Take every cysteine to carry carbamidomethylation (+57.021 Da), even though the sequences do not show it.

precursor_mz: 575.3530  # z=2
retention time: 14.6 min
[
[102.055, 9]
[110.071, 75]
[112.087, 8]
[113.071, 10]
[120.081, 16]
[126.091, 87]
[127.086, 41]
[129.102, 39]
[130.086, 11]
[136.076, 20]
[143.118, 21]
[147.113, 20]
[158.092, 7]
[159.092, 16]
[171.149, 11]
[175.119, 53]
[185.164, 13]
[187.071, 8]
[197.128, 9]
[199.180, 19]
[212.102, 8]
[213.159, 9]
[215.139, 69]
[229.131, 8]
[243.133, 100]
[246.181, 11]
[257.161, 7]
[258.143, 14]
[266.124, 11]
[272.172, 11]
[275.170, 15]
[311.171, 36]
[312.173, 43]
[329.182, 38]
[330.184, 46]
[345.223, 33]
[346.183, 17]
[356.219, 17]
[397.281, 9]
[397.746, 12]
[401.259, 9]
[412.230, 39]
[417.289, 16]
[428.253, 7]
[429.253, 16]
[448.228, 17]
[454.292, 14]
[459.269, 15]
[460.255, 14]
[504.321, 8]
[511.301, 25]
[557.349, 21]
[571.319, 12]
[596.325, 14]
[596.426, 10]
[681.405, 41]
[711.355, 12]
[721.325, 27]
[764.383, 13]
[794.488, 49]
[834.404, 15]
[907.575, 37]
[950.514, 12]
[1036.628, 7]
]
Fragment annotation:
m/z 147.113: y1
m/z 275.170: y2
m/z 412.230: y3
m/z 511.301: y4
m/z 681.405: y5
m/z 794.488: y6
m/z 397.746: y6++
m/z 907.575: y7
m/z 454.292: y7++
m/z 1036.628: y8
m/z 243.133: b2
m/z 356.219: b3
m/z 129.102: y1-H2O
m/z 130.086: y1-NH3
m/z 257.161: y2-H2O
m/z 258.143: y2-NH3
m/z 215.139: a2
m/z 397.281: int. ILK(+42.01)
m/z 102.055: immonium E
m/z 110.071: immonium H
m/z 126.091: immonium K(ac)-NH3
m/z 143.118: immonium K(ac)
Suggested sequence: LEILK(+42.01)VHQK
Chance of being right: 99%
Alternative assignments: nothing close
Elemental formula: C53H92N14O14
Calculated mass: 1148.6917 Da
Mass error: -0.3 ppm
Bond coverage: 8 of 8
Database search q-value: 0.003
Source protein: ATP-dependent zinc metalloprotease FtsH (ftsH, Q9X8I4)
Residues: 336-344
Protein's organism: Streptomyces coelicolor
Order taken from the database: none

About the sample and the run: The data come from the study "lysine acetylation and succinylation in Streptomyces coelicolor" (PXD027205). The sample under study is from Streptomyces coelicolor. The sample: strain: M145; material: mycelium cells; medium: TSB with 50 mM glucose; time: log phase, 2 days. The enzyme used for digestion was trypsin. The measurements used Q Exactive HF-X as the mass spectrometer and HCD for fragmentation.